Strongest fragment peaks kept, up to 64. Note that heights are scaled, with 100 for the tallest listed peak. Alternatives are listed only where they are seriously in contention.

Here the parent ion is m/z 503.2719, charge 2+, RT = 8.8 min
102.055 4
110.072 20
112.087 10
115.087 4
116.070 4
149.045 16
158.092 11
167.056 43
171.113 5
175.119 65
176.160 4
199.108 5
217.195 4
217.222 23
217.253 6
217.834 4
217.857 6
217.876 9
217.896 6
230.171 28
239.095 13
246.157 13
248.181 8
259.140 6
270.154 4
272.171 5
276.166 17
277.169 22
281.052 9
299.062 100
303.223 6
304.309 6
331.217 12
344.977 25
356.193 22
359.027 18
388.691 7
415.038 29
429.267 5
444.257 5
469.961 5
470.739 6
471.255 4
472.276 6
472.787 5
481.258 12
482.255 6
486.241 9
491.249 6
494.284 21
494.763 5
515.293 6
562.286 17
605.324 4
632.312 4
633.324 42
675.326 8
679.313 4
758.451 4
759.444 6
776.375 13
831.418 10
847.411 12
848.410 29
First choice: [+229.1629]-TC[+57.0215]AAPTR [very strong]
Chemical formula: C38[13C]4H73N12[15N]O13S | Calculated mass: 1004.5276 Da | Share of listed intensity explained: 33% | Protein match: Ankyrin 1 (Ank1, A0A8I5ZJ94) | Location: 983-989 | Species: Rattus norvegicus | Precursor neutral mass: 1004.529 Da
Assigned peaks: 175.12 = y1+, 633.32 = b4+, 230.17 = cleaved tag, 356.19 = y3-NH3+, 276.17 = y2+, 562.29 = b3+, 331.22 = b1+, 158.09 = y1-NH3+, 112.09 = imm(R-NH3), 831.42 = b6+, 675.33 = y6+, 303.22 = a1+, 259.14 = y2-NH3+, 491.25 = b2+, 515.29 = y5+, 444.26 = y4+, 494.76 = precursor-NH3++, 605.32 = a4+

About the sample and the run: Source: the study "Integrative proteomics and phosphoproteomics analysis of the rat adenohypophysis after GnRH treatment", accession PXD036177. Sample from Rattus norvegicus. Sample details: material: adenohypophysis; multiplexed conditions: negative control and GnRH (gonadorelin) treated. The peptides result from digestion with trypsin. Instrument and fragmentation method: Q Exactive HF, HCD.